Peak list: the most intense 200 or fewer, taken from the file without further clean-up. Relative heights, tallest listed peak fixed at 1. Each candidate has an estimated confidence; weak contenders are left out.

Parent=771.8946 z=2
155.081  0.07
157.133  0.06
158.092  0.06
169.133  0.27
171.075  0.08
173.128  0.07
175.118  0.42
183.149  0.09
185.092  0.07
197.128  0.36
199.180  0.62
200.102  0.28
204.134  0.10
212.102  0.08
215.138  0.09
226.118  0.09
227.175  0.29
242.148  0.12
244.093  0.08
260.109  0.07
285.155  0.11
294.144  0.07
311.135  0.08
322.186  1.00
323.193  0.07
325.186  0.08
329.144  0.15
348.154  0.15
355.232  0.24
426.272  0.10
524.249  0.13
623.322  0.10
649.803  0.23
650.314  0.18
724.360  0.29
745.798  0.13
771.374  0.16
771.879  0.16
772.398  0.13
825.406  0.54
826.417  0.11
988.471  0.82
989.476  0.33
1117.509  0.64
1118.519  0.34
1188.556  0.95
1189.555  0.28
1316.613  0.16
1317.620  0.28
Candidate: LIQAEYTTVSDFR
P(correct): 0.99
Close rivals: none found
Elemental formula: C69H107N17O23
Error: +1.3 ppm
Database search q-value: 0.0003
Neutral mass: 1541.775 Da
Residues the ladder does not order: S10-D11
Peak labels: y1-NH3 = 158.092; y1 = 175.118; a2 = 199.180; int(QA) = 200.102; b2 = 227.175; int(IQ) = 242.148; int(QAE-H2O) = 311.135; y2 = 322.186; y2 isotope = 323.193; int(QAE) = 329.144; b3 = 355.232; b4 = 426.272; y4 = 524.249; y5 = 623.322; y11-H2O 2+ = 649.803; y6 = 724.360; y7 = 825.406; y7 isotope = 826.417; y8 = 988.471; y8 isotope = 989.476; y9 = 1117.509; y9 isotope = 1118.519; y10 = 1188.556; y10 isotope = 1189.555; y11 = 1316.613

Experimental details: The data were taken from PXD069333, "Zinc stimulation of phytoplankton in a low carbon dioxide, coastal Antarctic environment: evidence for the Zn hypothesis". The digest was prepared with trypsin. Instrument of acquisition: Orbitrap Fusion.